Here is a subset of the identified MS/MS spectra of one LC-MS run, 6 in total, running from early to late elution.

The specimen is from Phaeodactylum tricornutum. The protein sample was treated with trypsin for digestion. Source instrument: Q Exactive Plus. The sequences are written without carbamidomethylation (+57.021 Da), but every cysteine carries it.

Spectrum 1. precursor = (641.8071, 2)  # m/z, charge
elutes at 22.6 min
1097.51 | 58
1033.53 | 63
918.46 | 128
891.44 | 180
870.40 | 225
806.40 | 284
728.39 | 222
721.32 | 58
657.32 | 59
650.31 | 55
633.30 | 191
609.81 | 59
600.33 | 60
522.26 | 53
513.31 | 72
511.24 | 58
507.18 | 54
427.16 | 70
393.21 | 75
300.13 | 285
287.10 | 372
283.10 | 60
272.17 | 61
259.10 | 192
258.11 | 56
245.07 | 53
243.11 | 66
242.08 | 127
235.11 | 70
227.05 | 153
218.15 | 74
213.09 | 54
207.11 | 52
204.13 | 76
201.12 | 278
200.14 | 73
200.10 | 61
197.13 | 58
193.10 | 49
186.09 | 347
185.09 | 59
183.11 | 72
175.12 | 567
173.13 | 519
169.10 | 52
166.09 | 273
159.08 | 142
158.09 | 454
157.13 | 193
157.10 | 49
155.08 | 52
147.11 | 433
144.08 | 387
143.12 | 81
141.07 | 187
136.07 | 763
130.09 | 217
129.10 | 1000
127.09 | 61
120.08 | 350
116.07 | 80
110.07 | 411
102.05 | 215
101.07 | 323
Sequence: NAGGIGYQEM[Oxidation]VK - almost certain
Calculated monoisotopic mass: 1281.6023 Da; Protein: Uncharacterized protein (PHATRDRAFT_51277, B7GDU6); Location: 189-200; Species: Phaeodactylum tricornutum
Ions assigned:
1097.51 | 58 y10
1033.53 | 63 y10-CH4SO
918.46 | 128 unassigned
891.44 | 180 unassigned
870.40 | 225 y7
806.40 | 284 y7-CH4SO
728.39 | 222 unassigned
721.32 | 58 unassigned
657.32 | 59 unassigned
650.31 | 55 y5
633.30 | 191 b7
609.81 | 59 unassigned
600.33 | 60 unassigned
522.26 | 53 y4
513.31 | 72 unassigned
511.24 | 58 unassigned
507.18 | 54 unassigned
427.16 | 70 unassigned
393.21 | 75 y3
300.13 | 285 b4
287.10 | 372 unassigned
283.10 | 60 b4-NH3
272.17 | 61 unassigned
259.10 | 192 unassigned
258.11 | 56 unassigned
245.07 | 53 unassigned
243.11 | 66 b3
242.08 | 127 unassigned
235.11 | 70 unassigned
227.05 | 153 unassigned
218.15 | 74 unassigned
213.09 | 54 unassigned
207.11 | 52 unassigned
204.13 | 76 unassigned
201.12 | 278 unassigned
200.14 | 73 unassigned
200.10 | 61 unassigned
197.13 | 58 unassigned
193.10 | 49 unassigned
186.09 | 347 b2
185.09 | 59 unassigned
183.11 | 72 unassigned
175.12 | 567 unassigned
173.13 | 519 unassigned
169.10 | 52 unassigned
166.09 | 273 unassigned
159.08 | 142 unassigned
158.09 | 454 a2
157.13 | 193 unassigned
157.10 | 49 unassigned
155.08 | 52 unassigned
147.11 | 433 y1
144.08 | 387 unassigned
143.12 | 81 unassigned
141.07 | 187 unassigned
136.07 | 763 imm. Y
130.09 | 217 y1-NH3
129.10 | 1000 y1-H2O
127.09 | 61 unassigned
120.08 | 350 unassigned
116.07 | 80 unassigned
110.07 | 411 unassigned
102.05 | 215 imm. E
101.07 | 323 imm. Q

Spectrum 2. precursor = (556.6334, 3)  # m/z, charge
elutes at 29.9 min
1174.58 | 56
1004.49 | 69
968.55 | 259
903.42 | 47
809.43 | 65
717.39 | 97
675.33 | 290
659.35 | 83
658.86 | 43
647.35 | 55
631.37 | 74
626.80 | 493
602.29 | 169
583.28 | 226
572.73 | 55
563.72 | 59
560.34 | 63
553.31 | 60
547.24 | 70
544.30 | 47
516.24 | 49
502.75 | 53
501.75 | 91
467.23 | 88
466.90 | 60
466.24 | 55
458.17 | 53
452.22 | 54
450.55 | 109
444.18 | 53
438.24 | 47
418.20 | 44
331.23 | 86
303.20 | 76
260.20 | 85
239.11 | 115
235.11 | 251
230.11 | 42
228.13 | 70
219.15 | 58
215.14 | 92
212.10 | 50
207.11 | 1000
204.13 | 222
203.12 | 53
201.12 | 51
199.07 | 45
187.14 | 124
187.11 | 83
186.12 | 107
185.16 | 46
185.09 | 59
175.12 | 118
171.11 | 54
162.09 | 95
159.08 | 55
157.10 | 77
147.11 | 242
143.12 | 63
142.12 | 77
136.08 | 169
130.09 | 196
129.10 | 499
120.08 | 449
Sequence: SFVQTHPNANAAVALK - highly likely
Calculated monoisotopic mass: 1666.8791 Da; Protein: Cytosolic Fe-S cluster assembly factor NUBP1 homolog (PTTT1_LOCUS53760, A0A8J9X8T3); Location: 337-352; Species: Phaeodactylum tricornutum
Ions assigned:
1174.58 | 56 unassigned
1004.49 | 69 unassigned
968.55 | 259 y10
903.42 | 47 unassigned
809.43 | 65 unassigned
717.39 | 97 y14++
675.33 | 290 unassigned
659.35 | 83 y13-NH3++
658.86 | 43 y13-H2O++
647.35 | 55 unassigned
631.37 | 74 unassigned
626.80 | 493 unassigned
602.29 | 169 unassigned
583.28 | 226 unassigned
572.73 | 55 unassigned
563.72 | 59 unassigned
560.34 | 63 unassigned
553.31 | 60 y11++
547.24 | 70 unassigned
544.30 | 47 unassigned
516.24 | 49 unassigned
502.75 | 53 unassigned
501.75 | 91 unassigned
467.23 | 88 unassigned
466.90 | 60 unassigned
466.24 | 55 internal VQTH
458.17 | 53 unassigned
452.22 | 54 unassigned
450.55 | 109 unassigned
444.18 | 53 unassigned
438.24 | 47 unassigned
418.20 | 44 unassigned
331.23 | 86 y3
303.20 | 76 unassigned
260.20 | 85 y2
239.11 | 115 unassigned
235.11 | 251 b2
230.11 | 42 unassigned
228.13 | 70 unassigned
219.15 | 58 unassigned
215.14 | 92 unassigned
212.10 | 50 unassigned
207.11 | 1000 a2
204.13 | 222 unassigned
203.12 | 53 unassigned
201.12 | 51 unassigned
199.07 | 45 unassigned
187.14 | 124 unassigned
187.11 | 83 unassigned
186.12 | 107 unassigned
185.16 | 46 unassigned
185.09 | 59 unassigned
175.12 | 118 unassigned
171.11 | 54 unassigned
162.09 | 95 unassigned
159.08 | 55 unassigned
157.10 | 77 unassigned
147.11 | 242 y1
143.12 | 63 unassigned
142.12 | 77 unassigned
136.08 | 169 unassigned
130.09 | 196 y1-NH3
129.10 | 499 y1-H2O
120.08 | 449 imm. F

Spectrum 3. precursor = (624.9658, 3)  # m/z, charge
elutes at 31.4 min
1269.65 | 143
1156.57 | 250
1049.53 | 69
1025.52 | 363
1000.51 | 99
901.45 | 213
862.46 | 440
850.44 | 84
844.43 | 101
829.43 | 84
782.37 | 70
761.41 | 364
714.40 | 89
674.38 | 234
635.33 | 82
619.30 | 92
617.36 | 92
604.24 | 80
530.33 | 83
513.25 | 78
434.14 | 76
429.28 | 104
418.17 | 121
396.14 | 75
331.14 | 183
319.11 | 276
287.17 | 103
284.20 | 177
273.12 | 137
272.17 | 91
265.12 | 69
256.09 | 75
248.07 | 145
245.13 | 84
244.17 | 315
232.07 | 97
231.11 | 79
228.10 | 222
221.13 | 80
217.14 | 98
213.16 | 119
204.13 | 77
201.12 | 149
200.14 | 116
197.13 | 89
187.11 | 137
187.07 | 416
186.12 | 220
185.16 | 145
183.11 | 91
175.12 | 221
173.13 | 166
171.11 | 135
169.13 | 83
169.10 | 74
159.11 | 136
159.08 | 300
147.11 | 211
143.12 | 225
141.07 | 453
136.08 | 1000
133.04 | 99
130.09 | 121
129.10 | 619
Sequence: ADSCAVLMYTSGSTGKPK - almost certain
Calculated monoisotopic mass: 1871.8757 Da; Protein: Long-chain acyl-CoA synthetase 1 (U5TUL9); Location: 268-285; Species: Phaeodactylum tricornutum
Ions assigned:
1269.65 | 143 y12
1156.57 | 250 y11
1049.53 | 69 unassigned
1025.52 | 363 y10
1000.51 | 99 unassigned
901.45 | 213 unassigned
862.46 | 440 y9
850.44 | 84 unassigned
844.43 | 101 unassigned
829.43 | 84 unassigned
782.37 | 70 unassigned
761.41 | 364 y8
714.40 | 89 unassigned
674.38 | 234 y7
635.33 | 82 y12++
619.30 | 92 unassigned
617.36 | 92 y6
604.24 | 80 b6
530.33 | 83 y5
513.25 | 78 unassigned
434.14 | 76 b4
429.28 | 104 y4
418.17 | 121 internal SCAV
396.14 | 75 unassigned
331.14 | 183 internal CAV
319.11 | 276 internal SCA
287.17 | 103 internal TGK
284.20 | 177 internal AVL
273.12 | 137 unassigned
272.17 | 91 unassigned
265.12 | 69 internal YT
256.09 | 75 b3-H2O
248.07 | 145 internal SC
245.13 | 84 internal LM
244.17 | 315 y2
232.07 | 97 internal CA
231.11 | 79 unassigned
228.10 | 222 unassigned
221.13 | 80 unassigned
217.14 | 98 internal LM-CO
213.16 | 119 internal VL
204.13 | 77 unassigned
201.12 | 149 unassigned
200.14 | 116 unassigned
197.13 | 89 unassigned
187.11 | 137 unassigned
187.07 | 416 b2
186.12 | 220 internal GK
185.16 | 145 internal VL-CO
183.11 | 91 unassigned
175.12 | 221 unassigned
173.13 | 166 unassigned
171.11 | 135 internal AV
169.13 | 83 unassigned
169.10 | 74 unassigned
159.11 | 136 unassigned
159.08 | 300 a2
147.11 | 211 y1
143.12 | 225 internal AV-CO
141.07 | 453 unassigned
136.08 | 1000 imm. Y
133.04 | 99 imm. C(cam)
130.09 | 121 y1-NH3
129.10 | 619 y1-H2O

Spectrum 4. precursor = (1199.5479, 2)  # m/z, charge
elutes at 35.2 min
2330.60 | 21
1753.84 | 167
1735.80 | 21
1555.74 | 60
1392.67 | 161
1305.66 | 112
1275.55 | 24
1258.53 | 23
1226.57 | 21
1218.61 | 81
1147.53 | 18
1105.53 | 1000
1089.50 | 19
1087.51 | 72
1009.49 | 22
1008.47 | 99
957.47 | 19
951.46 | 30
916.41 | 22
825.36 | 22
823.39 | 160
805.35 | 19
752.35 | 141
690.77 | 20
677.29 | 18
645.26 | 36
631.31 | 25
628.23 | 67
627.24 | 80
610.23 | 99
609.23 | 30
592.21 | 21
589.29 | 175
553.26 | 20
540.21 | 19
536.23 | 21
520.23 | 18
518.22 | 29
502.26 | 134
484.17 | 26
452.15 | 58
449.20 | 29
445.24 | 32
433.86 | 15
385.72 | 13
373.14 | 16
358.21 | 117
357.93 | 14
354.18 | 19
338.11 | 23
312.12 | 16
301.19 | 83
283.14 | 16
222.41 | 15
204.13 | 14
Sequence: ASNGGGGGSPTYSSLPGQAYSGSGPGK - almost certain
Calculated monoisotopic mass: 2397.0833 Da; Protein: Uncharacterized protein (PHATRDRAFT_49957, B7GCF7); Location: 273-299; Species: Phaeodactylum tricornutum
Ions assigned:
2330.60 | 21 unassigned
1753.84 | 167 y18
1735.80 | 21 unassigned
1555.74 | 60 y16
1392.67 | 161 y15
1305.66 | 112 unassigned
1275.55 | 24 b15-H2O
1258.53 | 23 unassigned
1226.57 | 21 unassigned
1218.61 | 81 y13
1147.53 | 18 unassigned
1105.53 | 1000 y12
1089.50 | 19 unassigned
1087.51 | 72 y12-H2O
1009.49 | 22 unassigned
1008.47 | 99 y11
957.47 | 19 unassigned
951.46 | 30 y10
916.41 | 22 unassigned
825.36 | 22 b11-H2O
823.39 | 160 y9
805.35 | 19 unassigned
752.35 | 141 y8
690.77 | 20 unassigned
677.29 | 18 unassigned
645.26 | 36 b9
631.31 | 25 unassigned
628.23 | 67 b9-NH3
627.24 | 80 b9-H2O
610.23 | 99 unassigned
609.23 | 30 unassigned
592.21 | 21 unassigned
589.29 | 175 y7
553.26 | 20 unassigned
540.21 | 19 b8-H2O
536.23 | 21 unassigned
520.23 | 18 unassigned
518.22 | 29 unassigned
502.26 | 134 y6
484.17 | 26 b7-NH3
452.15 | 58 unassigned
449.20 | 29 internal SPTY
445.24 | 32 y5
433.86 | 15 unassigned
385.72 | 13 unassigned
373.14 | 16 unassigned
358.21 | 117 y4
357.93 | 14 unassigned
354.18 | 19 internal PGQA
338.11 | 23 unassigned
312.12 | 16 unassigned
301.19 | 83 y3
283.14 | 16 internal PGQ
222.41 | 15 unassigned
204.13 | 14 y2

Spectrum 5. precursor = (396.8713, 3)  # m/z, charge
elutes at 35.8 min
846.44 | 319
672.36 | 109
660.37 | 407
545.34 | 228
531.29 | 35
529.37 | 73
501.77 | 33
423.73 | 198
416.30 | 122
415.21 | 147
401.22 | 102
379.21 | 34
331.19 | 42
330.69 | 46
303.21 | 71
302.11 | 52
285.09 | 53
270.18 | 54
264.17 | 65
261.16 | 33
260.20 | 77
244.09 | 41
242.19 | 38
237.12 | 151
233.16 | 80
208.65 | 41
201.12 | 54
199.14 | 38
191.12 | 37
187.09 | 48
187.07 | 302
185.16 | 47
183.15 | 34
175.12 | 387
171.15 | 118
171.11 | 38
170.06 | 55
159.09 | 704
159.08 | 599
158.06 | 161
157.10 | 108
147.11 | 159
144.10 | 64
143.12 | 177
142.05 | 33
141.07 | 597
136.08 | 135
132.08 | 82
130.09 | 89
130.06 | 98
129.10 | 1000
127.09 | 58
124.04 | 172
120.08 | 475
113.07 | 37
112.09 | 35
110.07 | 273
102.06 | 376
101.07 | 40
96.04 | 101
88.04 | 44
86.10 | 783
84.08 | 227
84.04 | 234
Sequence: GEGVWDELKR - almost certain
Calculated monoisotopic mass: 1187.5935 Da; Protein: MHD domain-containing protein (PTTT1_LOCUS26029, A0A8J9S881); Location: 266-275; Species: Phaeodactylum tricornutum
Ions assigned:
846.44 | 319 y6
672.36 | 109 unassigned
660.37 | 407 y5
545.34 | 228 y4
531.29 | 35 unassigned
529.37 | 73 unassigned
501.77 | 33 y8++
423.73 | 198 y6++
416.30 | 122 y3
415.21 | 147 y6-NH3++
401.22 | 102 unassigned
379.21 | 34 unassigned
331.19 | 42 unassigned
330.69 | 46 y5++
303.21 | 71 y2
302.11 | 52 internal WD
285.09 | 53 unassigned
270.18 | 54 unassigned
264.17 | 65 y4-H2O++
261.16 | 33 unassigned
260.20 | 77 unassigned
244.09 | 41 b3
242.19 | 38 internal LK
237.12 | 151 unassigned
233.16 | 80 unassigned
208.65 | 41 y3++
201.12 | 54 unassigned
199.14 | 38 unassigned
191.12 | 37 unassigned
187.09 | 48 unassigned
187.07 | 302 b2
185.16 | 47 unassigned
183.15 | 34 unassigned
175.12 | 387 y1
171.15 | 118 unassigned
171.11 | 38 unassigned
170.06 | 55 unassigned
159.09 | 704 imm. W
159.08 | 599 a2
158.06 | 161 unassigned
157.10 | 108 internal GV
147.11 | 159 unassigned
144.10 | 64 unassigned
143.12 | 177 unassigned
142.05 | 33 unassigned
141.07 | 597 unassigned
136.08 | 135 unassigned
132.08 | 82 unassigned
130.09 | 89 unassigned
130.06 | 98 unassigned
129.10 | 1000 internal GV-CO
127.09 | 58 unassigned
124.04 | 172 unassigned
120.08 | 475 unassigned
113.07 | 37 unassigned
112.09 | 35 imm. R-NH3
110.07 | 273 unassigned
102.06 | 376 imm. E
101.07 | 40 unassigned
96.04 | 101 unassigned
88.04 | 44 imm. D
86.10 | 783 imm. L/I
84.08 | 227 imm. K-NH3
84.04 | 234 imm. E-H2O

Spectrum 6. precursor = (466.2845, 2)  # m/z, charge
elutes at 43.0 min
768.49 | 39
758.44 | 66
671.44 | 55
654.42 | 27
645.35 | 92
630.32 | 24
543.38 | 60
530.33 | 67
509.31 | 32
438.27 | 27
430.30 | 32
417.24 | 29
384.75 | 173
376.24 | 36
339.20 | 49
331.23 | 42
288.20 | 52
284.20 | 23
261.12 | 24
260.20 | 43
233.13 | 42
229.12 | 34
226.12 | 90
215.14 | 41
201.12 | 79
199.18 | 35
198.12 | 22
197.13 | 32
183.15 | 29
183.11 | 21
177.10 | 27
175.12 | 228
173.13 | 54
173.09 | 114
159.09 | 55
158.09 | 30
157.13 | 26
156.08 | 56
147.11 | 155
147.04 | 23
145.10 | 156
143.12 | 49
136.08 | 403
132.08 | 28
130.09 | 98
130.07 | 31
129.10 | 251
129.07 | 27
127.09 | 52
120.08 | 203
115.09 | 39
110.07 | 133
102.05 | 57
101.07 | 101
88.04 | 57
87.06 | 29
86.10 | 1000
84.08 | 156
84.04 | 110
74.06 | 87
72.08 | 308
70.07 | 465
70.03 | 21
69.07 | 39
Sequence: YPQLVALK - almost certain
Calculated monoisotopic mass: 930.5539 Da; Protein: Sm domain-containing protein (PTTT1_LOCUS43084, A0A8J9SEU0); Location: 51-58; Species: Phaeodactylum tricornutum
Ions assigned:
768.49 | 39 y7
758.44 | 66 unassigned
671.44 | 55 y6
654.42 | 27 y6-NH3
645.35 | 92 unassigned
630.32 | 24 unassigned
543.38 | 60 y5
530.33 | 67 unassigned
509.31 | 32 internal PQLVA
438.27 | 27 internal PQLV
430.30 | 32 y4
417.24 | 29 unassigned
384.75 | 173 y7++
376.24 | 36 y7-NH3++
339.20 | 49 internal PQL
331.23 | 42 y3
288.20 | 52 unassigned
284.20 | 23 internal LVA
261.12 | 24 b2
260.20 | 43 y2
233.13 | 42 a2
229.12 | 34 unassigned
226.12 | 90 internal PQ
215.14 | 41 unassigned
201.12 | 79 unassigned
199.18 | 35 unassigned
198.12 | 22 internal PQ-CO
197.13 | 32 unassigned
183.15 | 29 unassigned
183.11 | 21 unassigned
177.10 | 27 unassigned
175.12 | 228 unassigned
173.13 | 54 unassigned
173.09 | 114 unassigned
159.09 | 55 unassigned
158.09 | 30 unassigned
157.13 | 26 unassigned
156.08 | 56 unassigned
147.11 | 155 y1
147.04 | 23 unassigned
145.10 | 156 unassigned
143.12 | 49 unassigned
136.08 | 403 imm. Y
132.08 | 28 unassigned
130.09 | 98 y1-NH3
130.07 | 31 unassigned
129.10 | 251 y1-H2O
129.07 | 27 unassigned
127.09 | 52 unassigned
120.08 | 203 unassigned
115.09 | 39 unassigned
110.07 | 133 unassigned
102.05 | 57 unassigned
101.07 | 101 imm. Q
88.04 | 57 unassigned
87.06 | 29 unassigned
86.10 | 1000 imm. L/I
84.08 | 156 imm. K-NH3
84.04 | 110 imm. Q-NH3
74.06 | 87 unassigned
72.08 | 308 imm. V
70.07 | 465 imm. P
70.03 | 21 unassigned
69.07 | 39 unassigned